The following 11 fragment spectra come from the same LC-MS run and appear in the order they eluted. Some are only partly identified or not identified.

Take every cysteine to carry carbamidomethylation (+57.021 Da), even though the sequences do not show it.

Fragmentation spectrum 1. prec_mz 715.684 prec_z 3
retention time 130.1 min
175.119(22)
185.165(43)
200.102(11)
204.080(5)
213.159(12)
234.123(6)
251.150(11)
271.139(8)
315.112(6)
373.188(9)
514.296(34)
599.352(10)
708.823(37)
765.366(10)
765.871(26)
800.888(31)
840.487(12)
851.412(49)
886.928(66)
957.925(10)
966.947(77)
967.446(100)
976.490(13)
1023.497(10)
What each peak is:
- 175.119: y1
- 708.823: y13^2
- 765.366: y14^2
- 800.888: y15^2
- 851.412: y16^2
- 886.928: y17^2
- 966.947: y18^2
- 1023.497: y19^2
- 213.159: b2
- 373.188: b3
- 957.925: y18-H2O^2
- 185.165: a2
- 200.102: AQ internal
- 271.139: AAQ internal
- 967.446: y18^2 iso1
Candidate sequences:
  VLCATAIGESVSAAQQQAYR + a sodium ion in place of a proton (+21.982 Da) (site open), probability 0.40

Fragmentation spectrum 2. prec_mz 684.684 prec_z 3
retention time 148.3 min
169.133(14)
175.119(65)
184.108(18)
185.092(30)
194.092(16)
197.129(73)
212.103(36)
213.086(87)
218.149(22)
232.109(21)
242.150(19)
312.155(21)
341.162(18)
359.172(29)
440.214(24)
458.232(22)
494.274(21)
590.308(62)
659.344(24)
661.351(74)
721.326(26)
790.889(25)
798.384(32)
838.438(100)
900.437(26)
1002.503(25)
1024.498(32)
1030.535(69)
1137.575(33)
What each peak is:
- 218.149: y2
- 440.214: y4
- 1024.498: y11
- 1137.575: y12
- 838.438: y17^2
- 212.103: b2-H2O
- 213.086: b2-NH3
- 359.172: b3-H2O
- 798.384: b7-H2O
- 312.155: PDV internal
Candidate sequences:
  QTFPDVQVIGGNIATAEAAK + a sodium ion in place of a proton (+21.982 Da) (site open), probability 0.40

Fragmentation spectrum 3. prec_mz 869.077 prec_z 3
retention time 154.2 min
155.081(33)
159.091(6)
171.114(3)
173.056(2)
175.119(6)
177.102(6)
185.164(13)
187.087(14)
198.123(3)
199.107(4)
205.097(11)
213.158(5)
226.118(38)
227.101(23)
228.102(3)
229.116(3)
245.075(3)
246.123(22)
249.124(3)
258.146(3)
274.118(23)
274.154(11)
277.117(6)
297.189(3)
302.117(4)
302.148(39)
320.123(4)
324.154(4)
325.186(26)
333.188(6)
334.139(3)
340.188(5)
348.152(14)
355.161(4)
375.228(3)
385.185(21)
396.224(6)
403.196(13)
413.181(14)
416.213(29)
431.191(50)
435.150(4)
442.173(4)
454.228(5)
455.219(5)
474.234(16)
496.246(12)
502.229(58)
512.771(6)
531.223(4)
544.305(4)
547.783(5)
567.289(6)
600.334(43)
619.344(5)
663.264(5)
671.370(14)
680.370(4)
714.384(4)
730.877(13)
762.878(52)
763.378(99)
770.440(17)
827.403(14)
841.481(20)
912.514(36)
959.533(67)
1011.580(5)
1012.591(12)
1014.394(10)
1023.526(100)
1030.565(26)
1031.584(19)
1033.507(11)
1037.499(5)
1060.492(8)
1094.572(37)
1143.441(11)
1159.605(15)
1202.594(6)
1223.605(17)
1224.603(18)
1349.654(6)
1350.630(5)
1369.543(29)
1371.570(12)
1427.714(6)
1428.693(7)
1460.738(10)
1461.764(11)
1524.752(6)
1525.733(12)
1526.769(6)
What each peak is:
- 375.228: y3
- 600.334: y5
- 671.370: y6
- 770.440: y7
- 841.481: y8
- 912.514: y9
- 1011.580: y10
- 173.056: b2
- 320.123: b3
- 435.150: b4
- 663.264: b6
- 1014.394: b9
- 1143.441: b10
- 1369.543: b12
- 258.146: y2-H2O
- 302.117: b3-H2O
Candidate sequences:
  DGFDDLTLDEPEPQVAAVAPQVEK plus a sodium ion in place of a proton (+21.982 Da), site not determined, probability 0.40

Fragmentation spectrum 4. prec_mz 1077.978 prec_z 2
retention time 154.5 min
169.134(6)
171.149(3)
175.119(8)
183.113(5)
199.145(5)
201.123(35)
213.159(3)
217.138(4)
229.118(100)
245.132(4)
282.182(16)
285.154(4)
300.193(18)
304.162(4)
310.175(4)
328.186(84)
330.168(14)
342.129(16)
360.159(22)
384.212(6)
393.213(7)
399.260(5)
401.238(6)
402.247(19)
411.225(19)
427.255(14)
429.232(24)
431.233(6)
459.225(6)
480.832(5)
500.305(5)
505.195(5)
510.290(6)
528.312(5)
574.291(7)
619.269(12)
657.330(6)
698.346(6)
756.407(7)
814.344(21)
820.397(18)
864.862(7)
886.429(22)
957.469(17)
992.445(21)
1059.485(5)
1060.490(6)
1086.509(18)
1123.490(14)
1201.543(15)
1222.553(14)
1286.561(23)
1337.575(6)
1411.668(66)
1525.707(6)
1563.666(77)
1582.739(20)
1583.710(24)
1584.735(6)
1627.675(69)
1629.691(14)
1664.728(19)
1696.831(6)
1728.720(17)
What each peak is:
- 175.119: y1
- 402.247: y3
- 574.291: y5
- 820.397: y7
- 992.445: y9
- 1123.490: y10
- 1286.561: y11
- 1627.675: y14
- 814.344: y14^2
- 1728.720: y15
- 864.862: y15^2
- 229.118: b2
- 328.186: b3
- 427.255: b4
- 528.312: b5
- 657.330: y6-CH4SO
- 1059.485: y10-CH4SO
- 1222.553: y11-CH4SO
- 1337.575: y12-CH4SO
- 1664.728: y15-CH4SO
- 310.175: b3-H2O
- 510.290: b5-H2O
- 1563.666: b14-H2O
- 201.123: a2
- 300.193: a3
- 399.260: a4
- 500.305: a5
- 171.149: VV-CO internal
- 199.145: VV internal
- 342.129: PED internal
- 429.232: EVVT internal
- 505.195: PEDY internal
- 1060.490: y10-CH4SO iso1
Candidate sequences:
  VEVVTPEDYMGDVM(+15.99)GDLNR, probability 0.90
Intensity explained: 65%
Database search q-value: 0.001

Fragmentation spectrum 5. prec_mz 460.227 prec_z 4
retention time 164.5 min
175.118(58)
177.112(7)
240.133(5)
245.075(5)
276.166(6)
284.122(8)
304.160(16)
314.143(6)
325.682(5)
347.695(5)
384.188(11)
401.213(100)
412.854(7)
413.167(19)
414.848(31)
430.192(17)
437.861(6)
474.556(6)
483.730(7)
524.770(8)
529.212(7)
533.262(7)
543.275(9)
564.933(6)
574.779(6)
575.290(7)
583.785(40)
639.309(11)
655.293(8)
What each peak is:
- 175.118: y1
- 304.160: y2
- 401.213: y3
- 483.730: y8^2
- 533.262: y9^2
- 583.785: y10^2
- 430.192: b4
- 543.275: b5
- 384.188: y3-NH3
- 574.779: y10-H2O^2
- 639.309: y11-H2O^2
- 284.122: b3-NH3
- 413.167: b4-NH3
- 655.293: b6-NH3
- 245.075: DE internal
Candidate sequences:
  KGDELETVILSVDPER, carrying a calcium ion in place of two protons (+37.947 Da) at an undetermined site, probability 0.90

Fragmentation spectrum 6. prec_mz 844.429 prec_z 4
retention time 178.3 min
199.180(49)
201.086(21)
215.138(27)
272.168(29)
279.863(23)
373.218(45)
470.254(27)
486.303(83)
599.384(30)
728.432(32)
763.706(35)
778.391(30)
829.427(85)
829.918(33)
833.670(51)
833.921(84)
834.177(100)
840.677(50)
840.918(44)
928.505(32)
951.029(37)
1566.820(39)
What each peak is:
- 272.168: y2
- 373.218: y3
- 486.303: y4
- 599.384: y5
- 728.432: y6
- 928.505: y8
- 470.254: b4
- 199.180: a2
Candidate sequences:
  LLDQPGATVAELCEHVPGPDFPTEAEIITPR isolated at M+2, probability 0.60

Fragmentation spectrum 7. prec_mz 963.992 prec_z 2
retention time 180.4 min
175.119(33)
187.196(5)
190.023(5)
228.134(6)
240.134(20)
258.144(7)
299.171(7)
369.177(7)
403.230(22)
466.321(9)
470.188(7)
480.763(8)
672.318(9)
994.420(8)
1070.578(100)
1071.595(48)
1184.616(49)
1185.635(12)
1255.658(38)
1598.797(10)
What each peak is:
- 175.119: y1
- 403.230: y3
- 1070.578: y10
- 1184.616: y11
- 1255.658: y12
- 1598.797: y15
- 258.144: b3
- 672.318: b7
- 240.134: b3-H2O
- 299.171: LAN internal
Candidate sequences:
  ASVADDLANPASAILDIDR, probability 0.90
Intensity explained: 72%
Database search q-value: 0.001
Cleavage: one end was not made by the enzyme

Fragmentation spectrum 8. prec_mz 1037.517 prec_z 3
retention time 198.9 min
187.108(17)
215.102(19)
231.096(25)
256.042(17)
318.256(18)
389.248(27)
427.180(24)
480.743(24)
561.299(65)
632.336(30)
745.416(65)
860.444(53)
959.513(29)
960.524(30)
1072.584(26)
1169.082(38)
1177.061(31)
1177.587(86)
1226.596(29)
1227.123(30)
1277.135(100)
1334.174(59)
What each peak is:
- 389.248: y3
- 561.299: y5
- 632.336: y6
- 745.416: y7
- 860.444: y8
- 959.513: y9
- 1072.584: y10
- 1177.061: y22^2
- 1226.596: y23^2
- 1277.135: y24^2
- 215.102: b2
- 427.180: b4-H2O
- 187.108: a2
- 231.096: TE internal
- 960.524: y9 iso1
Candidate sequences:
  DVTELTVQQTVESAATSQQLVDLAGDLTR plus a sodium ion in place of a proton (+21.982 Da), site not determined, probability 0.40

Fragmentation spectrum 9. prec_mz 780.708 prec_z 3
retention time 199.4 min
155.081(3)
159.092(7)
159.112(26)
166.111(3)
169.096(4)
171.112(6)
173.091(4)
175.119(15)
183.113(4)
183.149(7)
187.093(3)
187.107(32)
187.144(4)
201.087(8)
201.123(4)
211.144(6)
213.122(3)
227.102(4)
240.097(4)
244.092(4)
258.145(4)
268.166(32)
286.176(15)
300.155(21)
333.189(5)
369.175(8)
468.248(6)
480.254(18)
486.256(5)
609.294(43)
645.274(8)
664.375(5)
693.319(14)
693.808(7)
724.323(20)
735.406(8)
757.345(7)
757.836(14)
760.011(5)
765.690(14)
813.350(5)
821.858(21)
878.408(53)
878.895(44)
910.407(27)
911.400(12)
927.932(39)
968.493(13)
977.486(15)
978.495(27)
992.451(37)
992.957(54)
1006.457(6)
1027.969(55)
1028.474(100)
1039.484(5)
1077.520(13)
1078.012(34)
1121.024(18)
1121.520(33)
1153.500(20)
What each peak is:
- 175.119: y1
- 333.189: y3
- 480.254: y4
- 609.294: y5
- 724.323: y6
- 910.407: y7
- 693.319: y11^2
- 757.345: y12^2
- 821.858: y13^2
- 878.408: y14^2
- 927.932: y15^2
- 992.451: y16^2
- 1027.969: y17^2
- 1077.520: y18^2
- 1121.024: y19^2
- 187.107: b2
- 286.176: b3
- 486.256: b5
- 813.350: y13-NH3^2
- 169.096: b2-H2O
- 268.166: b3-H2O
- 468.248: b5-H2O
- 159.112: a2
- 171.112: VA internal
- 173.091: AE-CO internal
- 183.149: PL-CO internal
- 201.087: AE internal
- 211.144: PL internal
- 258.145: SVA internal
- 300.155: VAE internal
- 159.092: imm. W
- 992.957: y16^2 iso1
- 1028.474: y17^2 iso1
- 1121.520: y19^2 iso1
Candidate sequences:
  VSVAEVIEQPLNEWDEFTGR and a sodium ion in place of a proton (+21.982 Da), position not fixed by the fragments, probability 0.90

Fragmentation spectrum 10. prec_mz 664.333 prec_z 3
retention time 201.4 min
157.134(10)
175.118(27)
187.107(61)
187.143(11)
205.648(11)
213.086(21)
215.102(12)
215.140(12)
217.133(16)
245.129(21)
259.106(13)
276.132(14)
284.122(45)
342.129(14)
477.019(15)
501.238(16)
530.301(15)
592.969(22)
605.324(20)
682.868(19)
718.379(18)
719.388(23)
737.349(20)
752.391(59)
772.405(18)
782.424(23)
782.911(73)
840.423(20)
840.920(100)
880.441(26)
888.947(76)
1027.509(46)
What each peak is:
- 175.118: y1
- 530.301: y4
- 682.868: y12^2
- 718.379: y13^2
- 782.911: y14^2
- 840.423: y15^2
- 888.947: y16^2
- 592.969: y16^3
- 215.102: b2
- 880.441: y16-NH3^2
- 187.107: a2
- 342.129: PDE internal
Candidate sequences:
  DVPDEAAIAMALIENIQR with a sodium ion in place of a proton (+21.982 Da) (unlocalised), probability 0.40

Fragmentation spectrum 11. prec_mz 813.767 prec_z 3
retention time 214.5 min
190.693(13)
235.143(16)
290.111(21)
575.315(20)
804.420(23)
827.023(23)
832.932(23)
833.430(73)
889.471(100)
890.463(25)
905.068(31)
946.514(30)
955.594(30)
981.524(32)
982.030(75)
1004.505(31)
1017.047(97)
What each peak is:
- 575.315: y5
- 804.420: y17^2
- 832.932: y18^2
- 889.471: y19^2
- 981.524: y21^2
- 1017.047: y22^2
- 290.111: b3-H2O
- 982.030: y21^2 iso1
Candidate sequences:
  GSYVAAIIGAVAGGLLGAATEEGLTR plus a sodium ion in place of a proton (+21.982 Da), site not determined, probability 0.40

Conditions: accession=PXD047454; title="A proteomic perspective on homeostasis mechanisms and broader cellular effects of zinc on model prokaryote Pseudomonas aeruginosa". The sample comes from Pseudomonas aeruginosa PAO1. Cell pellets lysed in HEPES/SDS, benzonase, DTT/iodoacetamide, magnetic bead (SP3-like) clean-up, trypsin digestion; C18 nanoLC 240-min gradient on Q Exactive, DDA top10 and DIA 24 m/z windows. Recorded for this sample: material: cells; medium: M9 minimal medium; time: 16 h (mid-log phase). Digestion enzyme: trypsin. Run on Q Exactive.